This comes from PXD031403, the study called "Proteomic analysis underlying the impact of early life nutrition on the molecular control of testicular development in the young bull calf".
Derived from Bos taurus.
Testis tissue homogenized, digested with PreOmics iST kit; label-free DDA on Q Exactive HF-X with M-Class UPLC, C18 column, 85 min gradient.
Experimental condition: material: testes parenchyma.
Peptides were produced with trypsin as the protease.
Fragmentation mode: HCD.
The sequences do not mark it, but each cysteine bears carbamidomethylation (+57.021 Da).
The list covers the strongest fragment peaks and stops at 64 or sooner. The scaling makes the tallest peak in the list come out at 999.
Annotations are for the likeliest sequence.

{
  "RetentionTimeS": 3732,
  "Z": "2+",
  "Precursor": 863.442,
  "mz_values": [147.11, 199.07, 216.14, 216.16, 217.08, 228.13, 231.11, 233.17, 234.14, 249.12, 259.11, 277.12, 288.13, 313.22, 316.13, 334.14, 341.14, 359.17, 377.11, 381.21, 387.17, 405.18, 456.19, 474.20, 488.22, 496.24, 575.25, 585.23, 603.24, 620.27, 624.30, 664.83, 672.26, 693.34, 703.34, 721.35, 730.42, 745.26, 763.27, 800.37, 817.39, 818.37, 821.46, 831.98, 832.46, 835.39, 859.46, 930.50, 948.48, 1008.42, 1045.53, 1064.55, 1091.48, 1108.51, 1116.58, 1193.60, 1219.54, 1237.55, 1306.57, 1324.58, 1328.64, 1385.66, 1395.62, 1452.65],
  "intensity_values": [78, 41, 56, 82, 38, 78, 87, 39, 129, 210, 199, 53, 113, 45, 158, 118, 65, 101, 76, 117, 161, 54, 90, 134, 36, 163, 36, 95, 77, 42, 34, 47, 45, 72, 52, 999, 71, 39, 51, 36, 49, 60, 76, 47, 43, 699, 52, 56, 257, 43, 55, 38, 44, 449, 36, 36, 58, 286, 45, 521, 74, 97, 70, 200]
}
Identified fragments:
1385.66	y15
228.13	b3
1328.64	y14
693.34	y15²⁺
730.42	y8
930.50	y10
1045.53	y11
859.46	y9
664.83	y14²⁺
1116.58	y12
Best candidate: VAGLGPDADAEGGLAGTVR, probability 0.90
Mods: none
Backbone bonds with an ion: 8 of 18
Protein match: Cytoskeleton associated protein 4 (CKAP4, F1ME65)
Location: 445-463
Precursor neutral mass: 1724.869 Da
Order taken from the database: V1-G3, P6-D7, G12-R19